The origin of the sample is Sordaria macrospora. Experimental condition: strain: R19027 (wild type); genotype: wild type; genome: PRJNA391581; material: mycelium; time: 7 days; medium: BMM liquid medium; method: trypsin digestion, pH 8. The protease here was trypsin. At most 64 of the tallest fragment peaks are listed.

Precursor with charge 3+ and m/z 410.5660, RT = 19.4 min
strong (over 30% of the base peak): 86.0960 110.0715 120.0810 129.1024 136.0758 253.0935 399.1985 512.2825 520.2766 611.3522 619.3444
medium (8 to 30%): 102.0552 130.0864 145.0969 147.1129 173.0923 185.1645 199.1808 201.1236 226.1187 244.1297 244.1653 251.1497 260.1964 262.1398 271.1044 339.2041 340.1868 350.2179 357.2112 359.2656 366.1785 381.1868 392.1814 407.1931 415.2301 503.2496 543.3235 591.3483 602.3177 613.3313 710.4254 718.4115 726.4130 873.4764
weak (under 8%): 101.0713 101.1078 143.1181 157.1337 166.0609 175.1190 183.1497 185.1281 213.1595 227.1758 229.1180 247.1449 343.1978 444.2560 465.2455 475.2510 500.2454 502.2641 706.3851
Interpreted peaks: 86.10 imm(L/I), 101.11 a1, 110.07 imm(H), 129.10 y1-H2O, 130.09 y1-NH3, 136.08 imm(Y), 147.11 y1, 185.16 int. VI-CO, 201.12 int. DL-CO, 213.16 int. VI, 226.12 b2-H2O, 229.12 int. DL, 244.13 b2, 251.15 int. IH, 253.09 int. HD, 262.14 y2, 339.20 b3-H2O, 340.19 b3-NH3, 350.22 int. VIH, 357.21 b3, 366.18 int. IHD, 381.19 y3-H2O, 392.18 int. DLY, 399.20 y3, 465.25 int. VIHD, 502.26 b4-H2O, 503.25 b4-NH3, 512.28 y4, 520.28 b4, 591.35 a5, 602.32 b5-NH3, 611.35 y5, 619.34 b5, 710.43 y6, 718.41 b6, 873.48 y7
Putative peptide: KDLYVVIHDK - 0.99
Modifications: none; Calculated mass: 1228.6816 Da; Intensity explained: 72%; Bonds covered: 8 of 9; Precursor neutral mass: 1228.676 Da